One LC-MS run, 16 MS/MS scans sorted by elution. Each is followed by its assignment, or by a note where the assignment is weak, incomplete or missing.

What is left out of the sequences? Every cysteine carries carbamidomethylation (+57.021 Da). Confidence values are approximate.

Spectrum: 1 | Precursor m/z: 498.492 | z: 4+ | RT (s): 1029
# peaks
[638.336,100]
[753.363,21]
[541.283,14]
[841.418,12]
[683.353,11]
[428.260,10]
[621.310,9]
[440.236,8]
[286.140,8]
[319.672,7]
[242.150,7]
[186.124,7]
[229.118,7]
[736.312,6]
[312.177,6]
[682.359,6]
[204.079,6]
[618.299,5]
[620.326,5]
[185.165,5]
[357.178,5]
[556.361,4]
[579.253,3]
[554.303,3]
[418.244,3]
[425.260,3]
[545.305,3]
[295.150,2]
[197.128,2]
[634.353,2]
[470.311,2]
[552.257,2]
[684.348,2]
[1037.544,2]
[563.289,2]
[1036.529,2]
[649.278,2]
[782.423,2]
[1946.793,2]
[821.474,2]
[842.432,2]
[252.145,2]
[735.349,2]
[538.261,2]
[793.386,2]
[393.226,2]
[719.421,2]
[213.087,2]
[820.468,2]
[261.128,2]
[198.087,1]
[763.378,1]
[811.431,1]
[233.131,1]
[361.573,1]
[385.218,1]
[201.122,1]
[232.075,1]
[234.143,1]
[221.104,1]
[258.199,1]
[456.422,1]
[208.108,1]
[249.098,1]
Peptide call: unknown

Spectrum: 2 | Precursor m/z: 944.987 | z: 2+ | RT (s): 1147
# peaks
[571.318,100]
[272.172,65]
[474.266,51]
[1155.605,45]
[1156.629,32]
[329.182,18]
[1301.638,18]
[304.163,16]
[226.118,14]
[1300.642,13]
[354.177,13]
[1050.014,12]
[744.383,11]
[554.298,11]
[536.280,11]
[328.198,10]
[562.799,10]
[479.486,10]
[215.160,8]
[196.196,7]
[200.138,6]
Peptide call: unassigned

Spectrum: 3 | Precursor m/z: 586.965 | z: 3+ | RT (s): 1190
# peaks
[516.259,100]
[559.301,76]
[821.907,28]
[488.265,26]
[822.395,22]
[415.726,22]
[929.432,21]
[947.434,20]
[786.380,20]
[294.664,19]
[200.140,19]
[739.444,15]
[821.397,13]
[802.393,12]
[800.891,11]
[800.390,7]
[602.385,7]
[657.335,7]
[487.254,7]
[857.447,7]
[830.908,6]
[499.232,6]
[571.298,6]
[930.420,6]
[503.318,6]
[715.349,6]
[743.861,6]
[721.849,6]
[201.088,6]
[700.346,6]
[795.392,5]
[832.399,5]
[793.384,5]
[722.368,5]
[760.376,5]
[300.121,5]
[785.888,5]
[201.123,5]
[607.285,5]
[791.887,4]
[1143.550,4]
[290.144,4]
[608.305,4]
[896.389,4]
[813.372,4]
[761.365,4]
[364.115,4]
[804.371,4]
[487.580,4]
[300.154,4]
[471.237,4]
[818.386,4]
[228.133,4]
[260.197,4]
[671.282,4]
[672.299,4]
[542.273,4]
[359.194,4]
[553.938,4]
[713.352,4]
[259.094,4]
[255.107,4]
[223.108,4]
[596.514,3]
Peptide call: VAEETQRDIEAARDR (prob. 0.55)
What each peak is: 290.144 = y2; 294.664 = y5++; 300.154 = b3; 415.726 = y7++; 553.938 = y14+++; 571.298 = y5-NH3; 657.335 = y11-NH3++; 721.849 = y12-NH3++; 821.397 = y14-H2O++; 929.432 = b8

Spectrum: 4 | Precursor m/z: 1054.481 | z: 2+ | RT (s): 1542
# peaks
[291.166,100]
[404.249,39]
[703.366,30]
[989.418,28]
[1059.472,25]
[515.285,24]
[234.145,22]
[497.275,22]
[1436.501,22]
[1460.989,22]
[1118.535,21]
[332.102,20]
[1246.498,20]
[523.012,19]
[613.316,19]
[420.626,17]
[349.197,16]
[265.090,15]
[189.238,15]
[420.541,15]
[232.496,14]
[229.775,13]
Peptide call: not identified

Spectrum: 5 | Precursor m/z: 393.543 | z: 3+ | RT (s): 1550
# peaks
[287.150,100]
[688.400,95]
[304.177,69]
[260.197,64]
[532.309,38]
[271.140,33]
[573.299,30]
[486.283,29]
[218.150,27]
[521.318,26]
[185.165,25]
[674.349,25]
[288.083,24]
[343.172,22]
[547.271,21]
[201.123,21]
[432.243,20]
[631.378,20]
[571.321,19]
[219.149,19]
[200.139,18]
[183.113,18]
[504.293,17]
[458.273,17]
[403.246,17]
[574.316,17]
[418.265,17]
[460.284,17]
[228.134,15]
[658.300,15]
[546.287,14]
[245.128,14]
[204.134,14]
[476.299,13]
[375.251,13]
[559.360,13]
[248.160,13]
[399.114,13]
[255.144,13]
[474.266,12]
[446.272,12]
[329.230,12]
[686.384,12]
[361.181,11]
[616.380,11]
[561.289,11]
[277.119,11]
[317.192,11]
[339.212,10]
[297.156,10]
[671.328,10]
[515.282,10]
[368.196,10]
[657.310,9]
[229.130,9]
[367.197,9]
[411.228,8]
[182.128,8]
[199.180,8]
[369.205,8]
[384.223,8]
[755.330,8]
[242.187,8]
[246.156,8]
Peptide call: FRVTQDGDLK (prob. 0.95)
Mods: none | Protein match: Uncharacterized protein (LMXM_07_0570, E9AL69)
What each peak is: 242.187 = y2-H2O; 260.197 = y2; 287.150 = b2-NH3; 288.083 = int DGD; 304.177 = b2; 375.251 = a3; 403.246 = b3; 432.243 = y4; 476.299 = a4; 486.283 = b4-H2O; 504.293 = b4; 547.271 = y5; 658.300 = y6-NH3

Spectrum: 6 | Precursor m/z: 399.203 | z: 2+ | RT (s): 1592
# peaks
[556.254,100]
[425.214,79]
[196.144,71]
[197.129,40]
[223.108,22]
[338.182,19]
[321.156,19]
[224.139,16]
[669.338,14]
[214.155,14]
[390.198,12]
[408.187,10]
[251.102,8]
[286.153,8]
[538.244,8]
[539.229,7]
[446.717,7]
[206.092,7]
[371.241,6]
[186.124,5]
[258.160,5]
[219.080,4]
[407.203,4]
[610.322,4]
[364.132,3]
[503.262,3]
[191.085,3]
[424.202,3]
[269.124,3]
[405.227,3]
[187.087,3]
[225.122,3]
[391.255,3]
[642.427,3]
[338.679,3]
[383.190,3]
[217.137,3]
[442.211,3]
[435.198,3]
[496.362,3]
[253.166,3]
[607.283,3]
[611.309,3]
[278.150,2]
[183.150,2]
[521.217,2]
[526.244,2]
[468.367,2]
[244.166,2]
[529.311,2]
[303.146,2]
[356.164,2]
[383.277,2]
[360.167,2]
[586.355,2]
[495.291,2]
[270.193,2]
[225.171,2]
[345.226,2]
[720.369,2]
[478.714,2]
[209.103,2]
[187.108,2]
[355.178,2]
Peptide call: none found

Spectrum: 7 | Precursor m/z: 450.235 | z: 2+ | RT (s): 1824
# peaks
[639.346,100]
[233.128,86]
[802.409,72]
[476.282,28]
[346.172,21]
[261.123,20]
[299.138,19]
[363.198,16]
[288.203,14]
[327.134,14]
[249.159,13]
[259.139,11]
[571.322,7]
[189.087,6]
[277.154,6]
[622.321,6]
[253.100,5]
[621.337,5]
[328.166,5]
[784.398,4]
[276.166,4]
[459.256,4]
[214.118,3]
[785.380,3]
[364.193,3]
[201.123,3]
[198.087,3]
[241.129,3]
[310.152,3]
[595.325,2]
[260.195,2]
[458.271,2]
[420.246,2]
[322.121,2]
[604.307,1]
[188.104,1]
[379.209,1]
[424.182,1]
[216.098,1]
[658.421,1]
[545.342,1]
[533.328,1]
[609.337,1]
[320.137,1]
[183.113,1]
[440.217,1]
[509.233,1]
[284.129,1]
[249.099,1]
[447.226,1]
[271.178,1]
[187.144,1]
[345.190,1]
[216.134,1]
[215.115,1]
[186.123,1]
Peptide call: not identified

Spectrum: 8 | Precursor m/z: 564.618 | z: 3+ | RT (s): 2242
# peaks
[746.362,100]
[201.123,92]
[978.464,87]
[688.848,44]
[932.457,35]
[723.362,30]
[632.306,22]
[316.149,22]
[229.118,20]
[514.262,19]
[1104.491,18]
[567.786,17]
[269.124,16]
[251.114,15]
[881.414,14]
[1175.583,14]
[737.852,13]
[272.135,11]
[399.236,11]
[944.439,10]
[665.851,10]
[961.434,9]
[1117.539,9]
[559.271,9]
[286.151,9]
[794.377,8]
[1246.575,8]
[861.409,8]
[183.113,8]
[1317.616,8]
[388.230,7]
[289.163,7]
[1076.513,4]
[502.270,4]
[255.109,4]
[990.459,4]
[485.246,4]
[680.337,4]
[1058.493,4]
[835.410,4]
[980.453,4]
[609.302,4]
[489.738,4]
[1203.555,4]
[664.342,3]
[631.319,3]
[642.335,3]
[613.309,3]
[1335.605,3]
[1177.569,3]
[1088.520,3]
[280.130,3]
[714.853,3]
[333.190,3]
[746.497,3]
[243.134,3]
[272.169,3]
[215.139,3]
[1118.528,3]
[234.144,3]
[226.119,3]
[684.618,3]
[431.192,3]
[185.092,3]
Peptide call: unknown

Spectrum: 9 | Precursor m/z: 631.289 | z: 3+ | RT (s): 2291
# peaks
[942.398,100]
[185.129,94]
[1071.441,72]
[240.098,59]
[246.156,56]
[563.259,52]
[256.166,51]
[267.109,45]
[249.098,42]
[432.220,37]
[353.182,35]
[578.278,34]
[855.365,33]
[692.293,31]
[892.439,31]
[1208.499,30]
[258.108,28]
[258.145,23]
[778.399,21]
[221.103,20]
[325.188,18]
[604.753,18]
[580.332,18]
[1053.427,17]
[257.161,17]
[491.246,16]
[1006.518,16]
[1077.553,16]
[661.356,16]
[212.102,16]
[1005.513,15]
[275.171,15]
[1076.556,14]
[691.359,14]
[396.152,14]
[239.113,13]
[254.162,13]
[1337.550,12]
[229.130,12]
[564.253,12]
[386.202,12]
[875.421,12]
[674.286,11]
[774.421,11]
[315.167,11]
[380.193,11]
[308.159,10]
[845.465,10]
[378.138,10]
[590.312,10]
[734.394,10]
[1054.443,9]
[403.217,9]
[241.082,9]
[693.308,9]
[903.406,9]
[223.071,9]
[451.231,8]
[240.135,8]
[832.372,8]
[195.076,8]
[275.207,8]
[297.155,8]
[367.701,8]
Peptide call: no peptide assigned

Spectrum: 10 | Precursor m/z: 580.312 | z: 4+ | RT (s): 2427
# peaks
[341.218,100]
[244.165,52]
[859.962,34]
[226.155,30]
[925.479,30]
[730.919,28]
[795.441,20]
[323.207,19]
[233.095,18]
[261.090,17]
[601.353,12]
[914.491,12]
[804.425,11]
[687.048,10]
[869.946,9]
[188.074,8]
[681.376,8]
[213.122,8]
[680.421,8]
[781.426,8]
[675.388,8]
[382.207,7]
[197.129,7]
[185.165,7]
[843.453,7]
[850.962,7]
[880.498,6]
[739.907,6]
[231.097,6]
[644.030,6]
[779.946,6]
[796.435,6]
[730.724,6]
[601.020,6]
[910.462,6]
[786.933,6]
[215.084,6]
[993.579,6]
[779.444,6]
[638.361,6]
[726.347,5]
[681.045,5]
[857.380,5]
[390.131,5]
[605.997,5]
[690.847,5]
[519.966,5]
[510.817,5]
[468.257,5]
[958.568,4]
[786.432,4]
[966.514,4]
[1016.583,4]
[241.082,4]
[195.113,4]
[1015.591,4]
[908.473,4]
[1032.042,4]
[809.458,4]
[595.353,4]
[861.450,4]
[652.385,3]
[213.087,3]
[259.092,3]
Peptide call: GAMEEPVRDLAEQGRLPKPPK (prob. 0.90)
Mods: none | Protein match: STOP axonemal protein (LMXM_24_1980, E9AX44)
What each peak is: 226.155 = y2-H2O; 244.165 = y2; 323.207 = y3-H2O; 341.218 = y3; 390.131 = int MEE; 468.257 = int PVRD; 510.817 = y9++; 601.020 = y16+++; 601.353 = y16+++ M+1; 644.030 = y17+++; 687.048 = y18+++; 730.724 = y19+++; 925.479 = b17++

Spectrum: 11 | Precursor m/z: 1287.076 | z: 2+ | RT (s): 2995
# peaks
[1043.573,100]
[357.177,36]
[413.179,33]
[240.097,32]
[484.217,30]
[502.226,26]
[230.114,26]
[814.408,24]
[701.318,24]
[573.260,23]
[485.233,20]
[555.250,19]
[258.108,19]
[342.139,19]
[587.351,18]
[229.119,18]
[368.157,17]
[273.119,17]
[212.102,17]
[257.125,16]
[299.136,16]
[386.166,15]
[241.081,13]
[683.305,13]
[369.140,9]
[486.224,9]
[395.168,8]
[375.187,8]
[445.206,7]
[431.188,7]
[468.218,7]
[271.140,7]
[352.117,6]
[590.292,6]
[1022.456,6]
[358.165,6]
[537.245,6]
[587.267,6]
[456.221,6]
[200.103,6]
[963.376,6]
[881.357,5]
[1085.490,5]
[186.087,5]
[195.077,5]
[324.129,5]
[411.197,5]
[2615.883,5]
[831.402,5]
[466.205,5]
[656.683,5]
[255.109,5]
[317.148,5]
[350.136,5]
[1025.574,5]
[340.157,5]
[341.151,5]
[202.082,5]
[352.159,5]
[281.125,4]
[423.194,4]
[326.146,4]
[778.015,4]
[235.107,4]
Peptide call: SGGASAAAQITSGSMNADYAASTQQEV (prob. 0.90)
Mods: none | Protein match: Paraflagellar rod protein 1D (LMXM_08_29_1760, E9ALP7)
What each peak is: 186.087 = int NA; 200.103 = int AQ; 202.082 = b3; 212.102 = int TQ-H2O; 229.119 = y2-H2O; 230.114 = int TQ; 235.107 = int YA; 240.097 = int QE-H2O; 255.109 = b4-H2O; 257.125 = int QQ; 258.108 = int QE; 271.140 = int AAQ; 273.119 = b4; 299.136 = int STQ-H2O; 317.148 = int STQ; 342.139 = b5-H2O; 350.136 = int ADY; 357.177 = y3-H2O; 358.165 = y3-NH3; 368.157 = int QQE-H2O; 375.187 = y3; 386.166 = int QQE; 413.179 = b6-H2O; 431.188 = b6; 445.206 = int STQQ; 484.217 = b7-H2O; 485.233 = y4-H2O; 486.224 = y4-NH3; 502.226 = b7; 555.250 = b8-H2O; 573.260 = b8; 587.267 = y5-NH3; 683.305 = b9-H2O; 701.318 = b9; 814.408 = b10

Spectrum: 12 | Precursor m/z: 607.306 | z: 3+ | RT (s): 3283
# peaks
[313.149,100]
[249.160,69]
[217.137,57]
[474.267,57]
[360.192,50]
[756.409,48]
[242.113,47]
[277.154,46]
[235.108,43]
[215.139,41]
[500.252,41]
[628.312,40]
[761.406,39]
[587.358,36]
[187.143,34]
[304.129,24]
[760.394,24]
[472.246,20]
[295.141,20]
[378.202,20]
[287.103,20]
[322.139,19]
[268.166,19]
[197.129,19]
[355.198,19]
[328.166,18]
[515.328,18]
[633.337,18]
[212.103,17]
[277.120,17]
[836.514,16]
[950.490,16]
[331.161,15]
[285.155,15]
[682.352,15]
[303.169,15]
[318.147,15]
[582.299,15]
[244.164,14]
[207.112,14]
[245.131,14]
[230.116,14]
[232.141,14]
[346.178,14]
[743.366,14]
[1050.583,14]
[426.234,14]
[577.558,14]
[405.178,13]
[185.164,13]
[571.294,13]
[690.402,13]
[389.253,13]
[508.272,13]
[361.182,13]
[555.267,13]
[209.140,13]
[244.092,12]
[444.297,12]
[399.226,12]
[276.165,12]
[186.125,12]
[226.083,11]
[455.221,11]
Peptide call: unknown

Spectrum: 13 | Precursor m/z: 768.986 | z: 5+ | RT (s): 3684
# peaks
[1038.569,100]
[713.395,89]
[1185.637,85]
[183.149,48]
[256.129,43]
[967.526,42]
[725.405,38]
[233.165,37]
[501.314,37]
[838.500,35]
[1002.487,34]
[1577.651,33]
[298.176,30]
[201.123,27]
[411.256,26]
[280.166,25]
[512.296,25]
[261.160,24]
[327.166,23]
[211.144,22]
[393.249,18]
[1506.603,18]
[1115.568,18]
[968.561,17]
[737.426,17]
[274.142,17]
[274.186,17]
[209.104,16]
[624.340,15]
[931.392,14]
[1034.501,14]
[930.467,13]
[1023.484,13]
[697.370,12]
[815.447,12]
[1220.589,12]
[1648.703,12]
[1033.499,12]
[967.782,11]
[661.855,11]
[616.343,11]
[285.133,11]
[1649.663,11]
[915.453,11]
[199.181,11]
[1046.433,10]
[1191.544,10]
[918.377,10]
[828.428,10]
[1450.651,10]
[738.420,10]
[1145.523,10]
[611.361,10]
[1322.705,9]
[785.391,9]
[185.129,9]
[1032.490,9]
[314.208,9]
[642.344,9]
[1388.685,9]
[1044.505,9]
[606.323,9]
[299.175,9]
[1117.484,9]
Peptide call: not identified

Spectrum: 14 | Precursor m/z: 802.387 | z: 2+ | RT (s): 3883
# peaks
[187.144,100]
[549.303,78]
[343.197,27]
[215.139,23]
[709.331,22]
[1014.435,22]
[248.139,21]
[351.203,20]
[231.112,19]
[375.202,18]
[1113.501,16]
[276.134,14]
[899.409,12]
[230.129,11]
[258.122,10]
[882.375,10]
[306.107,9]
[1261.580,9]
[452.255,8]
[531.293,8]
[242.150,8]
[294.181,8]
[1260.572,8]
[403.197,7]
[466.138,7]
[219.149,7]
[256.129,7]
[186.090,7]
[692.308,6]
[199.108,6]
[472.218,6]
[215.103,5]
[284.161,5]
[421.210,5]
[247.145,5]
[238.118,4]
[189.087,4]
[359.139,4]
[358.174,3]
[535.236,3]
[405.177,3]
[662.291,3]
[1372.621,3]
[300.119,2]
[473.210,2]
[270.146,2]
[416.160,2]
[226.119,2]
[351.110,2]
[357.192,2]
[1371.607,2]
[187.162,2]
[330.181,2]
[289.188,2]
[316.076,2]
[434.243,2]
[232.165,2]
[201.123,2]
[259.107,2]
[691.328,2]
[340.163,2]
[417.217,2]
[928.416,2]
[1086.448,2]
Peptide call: no peptide assigned

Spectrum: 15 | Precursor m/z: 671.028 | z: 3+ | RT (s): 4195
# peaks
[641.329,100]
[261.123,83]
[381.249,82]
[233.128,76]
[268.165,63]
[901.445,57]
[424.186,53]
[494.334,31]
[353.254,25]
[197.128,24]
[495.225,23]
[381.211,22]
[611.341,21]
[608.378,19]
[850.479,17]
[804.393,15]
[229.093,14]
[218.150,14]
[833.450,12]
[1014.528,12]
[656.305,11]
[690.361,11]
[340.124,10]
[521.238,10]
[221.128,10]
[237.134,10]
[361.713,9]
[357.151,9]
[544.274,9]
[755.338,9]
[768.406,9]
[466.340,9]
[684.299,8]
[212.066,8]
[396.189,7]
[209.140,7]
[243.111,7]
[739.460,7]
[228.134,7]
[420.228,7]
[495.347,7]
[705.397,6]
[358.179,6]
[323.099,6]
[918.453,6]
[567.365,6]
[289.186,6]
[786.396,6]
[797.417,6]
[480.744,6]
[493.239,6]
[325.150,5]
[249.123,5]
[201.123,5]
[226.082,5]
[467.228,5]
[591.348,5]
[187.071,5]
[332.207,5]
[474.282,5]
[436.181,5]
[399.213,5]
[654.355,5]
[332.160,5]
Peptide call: unidentified

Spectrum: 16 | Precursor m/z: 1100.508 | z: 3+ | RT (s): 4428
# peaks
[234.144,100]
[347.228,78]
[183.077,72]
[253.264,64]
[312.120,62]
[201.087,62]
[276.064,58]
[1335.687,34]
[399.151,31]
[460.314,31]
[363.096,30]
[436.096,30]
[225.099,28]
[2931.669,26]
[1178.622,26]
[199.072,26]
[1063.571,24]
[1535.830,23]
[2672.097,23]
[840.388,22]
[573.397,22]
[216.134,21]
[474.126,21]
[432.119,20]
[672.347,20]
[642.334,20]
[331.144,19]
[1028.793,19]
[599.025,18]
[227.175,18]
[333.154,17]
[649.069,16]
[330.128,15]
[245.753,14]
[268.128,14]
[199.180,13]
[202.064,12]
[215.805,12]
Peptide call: unassigned

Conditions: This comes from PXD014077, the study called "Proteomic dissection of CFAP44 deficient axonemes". Material from Leishmania mexicana MHOM/GT/2001/U1103 was analysed. Promastigotes extracted with 1% octylglucoside, then 1M NaCl; flagellar skeletons purified by sucrose gradient centrifugation; FASP tryptic digestion; LC-MS/MS on Q Exactive; label-free quantitation (SINQ). Conditions of this sample: strain: MHOM/GT/2001/U1103 Cas9 T7; material: flagellar skeletons (axonemes) of promastigotes; genotype: parental (Cas9 T7); extract: detergent- and salt-insoluble flagellar skeleton fraction. Proteins were cut into peptides with trypsin. Fragmentation was carried out by HCD, with Q Exactive as the instrument.